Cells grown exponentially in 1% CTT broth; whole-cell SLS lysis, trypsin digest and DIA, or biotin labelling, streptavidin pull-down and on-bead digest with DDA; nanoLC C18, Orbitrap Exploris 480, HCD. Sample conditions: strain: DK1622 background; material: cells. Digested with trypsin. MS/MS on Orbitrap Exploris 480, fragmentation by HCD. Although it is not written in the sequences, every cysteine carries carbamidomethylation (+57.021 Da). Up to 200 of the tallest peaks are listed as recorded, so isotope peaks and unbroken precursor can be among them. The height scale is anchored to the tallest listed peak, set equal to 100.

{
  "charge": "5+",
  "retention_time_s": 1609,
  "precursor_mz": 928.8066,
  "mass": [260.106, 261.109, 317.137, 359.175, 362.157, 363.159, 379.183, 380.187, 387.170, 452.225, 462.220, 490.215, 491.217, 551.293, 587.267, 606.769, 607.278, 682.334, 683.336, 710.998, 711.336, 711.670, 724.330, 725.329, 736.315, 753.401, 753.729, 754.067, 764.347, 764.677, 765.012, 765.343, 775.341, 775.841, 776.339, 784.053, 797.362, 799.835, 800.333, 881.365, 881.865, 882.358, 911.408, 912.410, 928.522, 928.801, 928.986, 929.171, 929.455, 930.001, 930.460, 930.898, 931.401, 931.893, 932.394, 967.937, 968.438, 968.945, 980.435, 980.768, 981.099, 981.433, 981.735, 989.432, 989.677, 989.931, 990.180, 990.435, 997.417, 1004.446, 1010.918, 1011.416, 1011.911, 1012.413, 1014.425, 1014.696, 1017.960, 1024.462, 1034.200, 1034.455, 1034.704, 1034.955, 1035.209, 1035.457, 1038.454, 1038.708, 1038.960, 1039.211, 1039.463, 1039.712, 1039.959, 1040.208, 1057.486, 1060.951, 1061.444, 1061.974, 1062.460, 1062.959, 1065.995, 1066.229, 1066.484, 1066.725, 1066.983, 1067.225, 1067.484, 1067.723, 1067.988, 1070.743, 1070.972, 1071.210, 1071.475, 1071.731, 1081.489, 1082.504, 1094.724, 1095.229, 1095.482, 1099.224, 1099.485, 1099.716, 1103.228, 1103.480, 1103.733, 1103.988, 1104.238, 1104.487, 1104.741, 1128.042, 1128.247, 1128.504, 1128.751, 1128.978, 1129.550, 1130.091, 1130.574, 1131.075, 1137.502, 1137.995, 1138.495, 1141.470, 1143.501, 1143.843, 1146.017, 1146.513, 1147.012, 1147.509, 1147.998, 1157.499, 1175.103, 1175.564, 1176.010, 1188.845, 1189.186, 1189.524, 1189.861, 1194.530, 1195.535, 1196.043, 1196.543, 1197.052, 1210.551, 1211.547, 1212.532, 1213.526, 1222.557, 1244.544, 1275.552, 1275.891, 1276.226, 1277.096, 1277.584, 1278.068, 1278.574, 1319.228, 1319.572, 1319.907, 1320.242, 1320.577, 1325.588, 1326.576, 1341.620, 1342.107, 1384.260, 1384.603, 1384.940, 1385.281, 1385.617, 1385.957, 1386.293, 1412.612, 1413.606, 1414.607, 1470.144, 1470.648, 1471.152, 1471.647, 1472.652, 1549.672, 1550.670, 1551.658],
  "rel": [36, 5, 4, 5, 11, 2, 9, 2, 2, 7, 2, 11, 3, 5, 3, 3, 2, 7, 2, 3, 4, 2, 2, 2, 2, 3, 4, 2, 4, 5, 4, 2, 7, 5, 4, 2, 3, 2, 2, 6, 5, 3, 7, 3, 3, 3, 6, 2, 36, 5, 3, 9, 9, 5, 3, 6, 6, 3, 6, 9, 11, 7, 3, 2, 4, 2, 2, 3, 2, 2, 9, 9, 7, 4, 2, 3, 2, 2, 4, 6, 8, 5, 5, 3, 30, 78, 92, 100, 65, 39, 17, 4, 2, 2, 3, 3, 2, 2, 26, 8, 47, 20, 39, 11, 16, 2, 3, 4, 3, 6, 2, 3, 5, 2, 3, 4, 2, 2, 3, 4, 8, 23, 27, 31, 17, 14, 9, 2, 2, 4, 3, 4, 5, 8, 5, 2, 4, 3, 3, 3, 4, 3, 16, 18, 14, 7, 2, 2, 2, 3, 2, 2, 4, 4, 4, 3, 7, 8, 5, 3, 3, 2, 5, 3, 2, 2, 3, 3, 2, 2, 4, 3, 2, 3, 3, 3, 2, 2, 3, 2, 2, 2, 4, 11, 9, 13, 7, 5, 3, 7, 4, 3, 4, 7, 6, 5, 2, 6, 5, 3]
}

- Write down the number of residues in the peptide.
  Number of residues: 39.

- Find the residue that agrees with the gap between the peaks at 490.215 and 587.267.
  The gap amounts to 97.052; the matching residue is proline (P) at residue mass 97.053.

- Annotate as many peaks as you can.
  y3	452.225
y4	551.293
y5	682.334
y6	797.362
y7	911.408
y10	1210.551
y11	1325.588
y12	1412.612
y13	1549.672
y13²⁺	775.341
y17²⁺	967.937
y19²⁺	1065.995
y19³⁺	710.998
y20²⁺	1146.017
y20³⁺	764.347
y21²⁺	1195.535
y22²⁺	1277.096
y23²⁺	1341.620
y25²⁺	1470.144
y25³⁺	980.435
y30³⁺	1188.845
y35³⁺	1384.260
b3	362.157
b4	490.215
b5	587.267
b10²⁺	607.278
y19-NH3²⁺	1057.486
y20-NH3²⁺	1137.502
a4	462.220
int. VMQ	359.175
int. PVMCVH	724.330
b3 13C	363.159
b4 13C	491.217
y5 13C	683.336
y19³⁺ 13C	711.336
y19³⁺ 13C2	711.670
int. PVMCVH 13C	725.329
y20³⁺ 13C	764.677
y20³⁺ 13C2	765.012
y20³⁺ 13C3	765.343
y13²⁺ 13C	775.841
y13²⁺ 13C2	776.339
y7 13C	912.410
y17²⁺ 13C	968.438
y17²⁺ 13C2	968.945
y25³⁺ 13C	980.768
y25³⁺ 13C2	981.099
y25³⁺ 13C3	981.433
y20-NH3²⁺ 13C	1137.995
y20-NH3²⁺ 13C2	1138.495
y20²⁺ 13C	1146.513
y20²⁺ 13C2	1147.012
y20²⁺ 13C3	1147.509
y30³⁺ 13C	1189.186
y30³⁺ 13C2	1189.524
y30³⁺ 13C3	1189.861
y21²⁺ 13C	1196.043
y21²⁺ 13C2	1196.543
y21²⁺ 13C3	1197.052
y10 13C	1211.547
y35³⁺ 13C	1384.603
y35³⁺ 13C2	1384.940
y35³⁺ 13C3	1385.281
y12 13C	1413.606
y12 13C2	1414.607
y25²⁺ 13C	1470.648
y25²⁺ 13C2	1471.152
y25²⁺ 13C3	1471.647
y13 13C	1550.670

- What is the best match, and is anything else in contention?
  MVMQPVMCVHCEKAPCEYVCPVNATVHSDEGLNDMVYNR
Chance of being right: 99%

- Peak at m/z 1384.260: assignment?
  The peak at m/z 1384.260 comes from y35³⁺, that is, the last 35 residues (PVMCVHCEKAPCEYVCPVNATVHSDEGLNDMVYNR), charge 3+.

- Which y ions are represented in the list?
  y3, y4, y5, y6, y7, y10, y11, y12, y13, y17, y19, y20, y21, y22, y23, y25, y30 and y35.

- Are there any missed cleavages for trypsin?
  1; cleavage was missed after K13.